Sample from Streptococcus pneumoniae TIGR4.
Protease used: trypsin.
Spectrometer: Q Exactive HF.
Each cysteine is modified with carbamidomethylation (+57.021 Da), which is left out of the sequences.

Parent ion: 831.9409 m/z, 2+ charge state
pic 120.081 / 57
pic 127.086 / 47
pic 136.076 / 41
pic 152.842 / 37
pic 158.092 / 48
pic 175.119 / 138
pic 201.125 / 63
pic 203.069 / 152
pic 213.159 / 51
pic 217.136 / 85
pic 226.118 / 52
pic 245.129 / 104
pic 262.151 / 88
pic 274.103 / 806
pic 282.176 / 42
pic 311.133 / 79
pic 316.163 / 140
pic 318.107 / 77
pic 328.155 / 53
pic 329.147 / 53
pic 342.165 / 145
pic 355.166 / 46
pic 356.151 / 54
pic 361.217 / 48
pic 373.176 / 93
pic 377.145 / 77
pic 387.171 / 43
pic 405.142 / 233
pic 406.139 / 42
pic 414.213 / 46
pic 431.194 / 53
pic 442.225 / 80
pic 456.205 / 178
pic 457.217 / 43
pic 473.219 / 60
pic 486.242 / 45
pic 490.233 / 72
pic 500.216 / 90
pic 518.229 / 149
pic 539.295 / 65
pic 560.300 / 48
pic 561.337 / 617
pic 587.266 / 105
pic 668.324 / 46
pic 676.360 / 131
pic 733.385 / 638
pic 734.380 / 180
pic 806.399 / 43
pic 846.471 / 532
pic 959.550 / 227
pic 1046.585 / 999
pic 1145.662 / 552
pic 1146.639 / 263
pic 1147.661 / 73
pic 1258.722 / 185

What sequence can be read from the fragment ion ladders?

Precursor: m/z 831.9409; charge: 2+; neutral mass: 1661.867 Da.

The y-ion series, read from the C-terminus, with a start of 19.018 (water plus a proton):
y1 175.119: +156.101 = R
y2 262.151: +87.032 = S
y3 361.217: +99.066 = V
y5 561.337: +200.120 = possibly L/I + S, or T + V
y6 676.360: +115.023 = D
y7 733.385: +57.025 = G
y8 846.471: +113.086 = L/I
y9 959.550: +113.079 = L/I
y10 1046.585: +87.035 = S
y11 1145.662: +99.077 = V
Last y -> MH+ (whole peptide): 517.21 = a gap, not read here

b series | from N-terminus | start H+ (1.007):
b2 203.069: +202.062 = possibly A + M, or D + S
b3 274.103: +71.034 = A
b4 405.142: +131.039 = M
b5 518.229: +113.087 = L/I

Putting the steps together: [202.062 Da]AMLVSLLGD[200.120 Da]VSR. This is not a full sequence. L = Leu or Ile.

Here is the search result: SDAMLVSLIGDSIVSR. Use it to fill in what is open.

202.062: SD, 202.059 by calculation
200.120: SI, 200.116 by calculation
The whole peptide comes to 1661.866 Da, against 1661.867 measured.

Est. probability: 0.99
Peak annotations: y(1)-NH3 at 158.092, y(1) at 175.119, int. SL at 201.125, b(2) at 203.069, int. LV at 213.159, y(2)-NH3 at 245.129, y(2) at 262.151, b(3) at 274.103, y(3) at 361.217, b(4) at 405.142, int. DAML at 431.194, a(5) at 490.233, b(5)-H2O at 500.216, b(5) at 518.229, y(5) at 561.337, y(6) at 676.360, y(7) at 733.385, y(8) at 846.471, y(9) at 959.550, y(10) at 1046.585, y(11) at 1145.662, y(12) at 1258.722